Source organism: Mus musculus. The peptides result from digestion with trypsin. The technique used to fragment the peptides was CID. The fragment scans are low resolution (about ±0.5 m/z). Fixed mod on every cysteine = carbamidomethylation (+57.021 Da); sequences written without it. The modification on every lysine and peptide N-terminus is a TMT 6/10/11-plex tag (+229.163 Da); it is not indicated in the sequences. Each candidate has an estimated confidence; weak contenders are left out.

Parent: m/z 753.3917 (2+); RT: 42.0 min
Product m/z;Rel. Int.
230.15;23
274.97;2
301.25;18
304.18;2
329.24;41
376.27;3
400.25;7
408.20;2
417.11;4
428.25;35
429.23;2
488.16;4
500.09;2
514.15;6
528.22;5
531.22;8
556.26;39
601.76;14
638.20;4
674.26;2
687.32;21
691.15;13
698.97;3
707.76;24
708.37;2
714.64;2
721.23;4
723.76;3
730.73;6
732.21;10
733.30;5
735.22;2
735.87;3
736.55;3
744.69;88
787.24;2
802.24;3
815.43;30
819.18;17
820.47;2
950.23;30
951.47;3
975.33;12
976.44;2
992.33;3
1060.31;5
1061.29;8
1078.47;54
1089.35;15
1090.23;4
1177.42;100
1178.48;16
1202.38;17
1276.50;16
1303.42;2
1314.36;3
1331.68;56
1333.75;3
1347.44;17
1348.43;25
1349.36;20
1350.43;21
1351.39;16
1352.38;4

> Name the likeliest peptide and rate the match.
VVQMQCNLER
Chance of being right: 0.99

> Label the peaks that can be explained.
| m/z | ion |
|---|---|
| 301.25 | a1 |
| 304.18 | y2 |
| 329.24 | b1 |
| 417.11 | y3 |
| 428.25 | b2 |
| 429.23 | b2 isotope |
| 514.15 | y4-NH3 |
| 528.22 | a3 |
| 531.22 | y4 |
| 556.26 | b3 |
| 674.26 | y5-NH3 |
| 687.32 | b4 |
| 691.15 | y5 |
| 744.69 | precursor-H2O 2+ |
| 802.24 | y6-NH3 |
| 815.43 | b5 |
| 819.18 | y6 |
| 950.23 | y7 |
| 975.33 | b6 |
| 976.44 | b6 isotope |
| 1060.31 | y8-H2O |
| 1078.47 | y8 |
| 1089.35 | b7 |
| 1090.23 | b7 isotope |
| 1177.42 | y9 |
| 1178.48 | y9 isotope |
| 1202.38 | b8 |
| 1331.68 | b9 |

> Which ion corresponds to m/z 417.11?
The peak at m/z 417.11 is the ion y3, which here means the last 3 residues (LER), charge 1+.

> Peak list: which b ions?
b1, b2, b3, b4, b5, b6, b7, b8 and b9.